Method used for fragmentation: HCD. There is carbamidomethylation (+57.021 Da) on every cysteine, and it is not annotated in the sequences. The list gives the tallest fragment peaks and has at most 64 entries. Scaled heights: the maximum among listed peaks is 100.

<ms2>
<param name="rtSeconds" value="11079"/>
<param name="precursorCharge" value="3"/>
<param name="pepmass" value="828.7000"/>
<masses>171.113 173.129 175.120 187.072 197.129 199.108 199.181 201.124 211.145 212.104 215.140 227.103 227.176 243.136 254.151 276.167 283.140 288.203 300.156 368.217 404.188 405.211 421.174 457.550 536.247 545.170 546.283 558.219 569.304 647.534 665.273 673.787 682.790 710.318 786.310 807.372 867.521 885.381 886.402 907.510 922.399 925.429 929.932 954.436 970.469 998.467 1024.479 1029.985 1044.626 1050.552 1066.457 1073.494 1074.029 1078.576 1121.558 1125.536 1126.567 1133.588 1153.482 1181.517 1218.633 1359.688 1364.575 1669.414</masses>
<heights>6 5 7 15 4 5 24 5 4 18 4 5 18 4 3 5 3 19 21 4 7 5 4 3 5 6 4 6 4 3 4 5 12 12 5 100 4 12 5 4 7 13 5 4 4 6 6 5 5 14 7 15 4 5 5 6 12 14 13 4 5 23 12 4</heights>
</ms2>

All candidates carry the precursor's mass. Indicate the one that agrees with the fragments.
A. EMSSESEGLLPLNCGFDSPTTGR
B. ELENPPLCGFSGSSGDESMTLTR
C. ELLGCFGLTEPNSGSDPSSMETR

C, which is ELLGCFGLTEPNSGSDPSSMETR. Ion types: b and y; matched: 1 for A, 3 for B and 13 for C.

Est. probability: 0.90
Identified fragments: [(175.120, "y(1)"), (215.140, "a(2)"), (243.136, "b(2)"), (276.167, "y(2)"), (404.188, "y(7)²⁺"), (405.211, "y(3)"), (536.247, "y(4)"), (558.219, "int(PNSGSD)"), (673.787, "y(13)-H2O²⁺"), (682.790, "y(13)²⁺"), (710.318, "y(6)"), (807.372, "y(7)"), (922.399, "y(8)"), (1066.457, "y(10)"), (1153.482, "y(11)"), (1364.575, "y(13)")]